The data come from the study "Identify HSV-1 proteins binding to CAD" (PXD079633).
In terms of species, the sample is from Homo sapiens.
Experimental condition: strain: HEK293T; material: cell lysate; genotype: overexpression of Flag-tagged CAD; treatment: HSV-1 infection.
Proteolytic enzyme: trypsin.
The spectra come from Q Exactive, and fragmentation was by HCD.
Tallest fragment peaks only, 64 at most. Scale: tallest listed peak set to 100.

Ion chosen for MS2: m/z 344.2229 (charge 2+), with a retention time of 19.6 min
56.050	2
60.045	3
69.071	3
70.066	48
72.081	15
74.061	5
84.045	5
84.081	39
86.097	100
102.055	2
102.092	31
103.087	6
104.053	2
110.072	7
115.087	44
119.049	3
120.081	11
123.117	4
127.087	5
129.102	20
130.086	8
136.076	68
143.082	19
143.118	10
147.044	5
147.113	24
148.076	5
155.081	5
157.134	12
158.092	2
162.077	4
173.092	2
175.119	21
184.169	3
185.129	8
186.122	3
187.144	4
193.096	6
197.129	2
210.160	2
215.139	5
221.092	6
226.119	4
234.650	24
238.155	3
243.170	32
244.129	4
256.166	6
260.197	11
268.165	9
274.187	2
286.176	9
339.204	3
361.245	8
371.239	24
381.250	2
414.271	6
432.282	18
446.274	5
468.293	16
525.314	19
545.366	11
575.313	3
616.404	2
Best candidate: AAIATIK
Confidence: secure
Formula: C31H58N8O9 | Mass error: -2.1 ppm | Intensity explained: 47% | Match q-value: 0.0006 | Precursor neutral mass: 686.431 Da | Cleavage: one end was not made by the enzyme
Assigned peaks: 74.061 immonium T | 84.081 immonium K-NH3 | 86.097 immonium L/I | 115.087 a2 | 129.102 y1-H2O | 130.086 y1-NH3 | 143.082 b2 | 147.113 y1 | 238.155 b3-H2O | 243.170 y2-NH3 | 256.166 b3 | 260.197 y2 | 268.165 int(IAT-H2O) | 286.176 int(IAT) | 361.245 y3 | 414.271 y4-H2O | 432.282 y4 | 545.366 y5 | 616.404 y6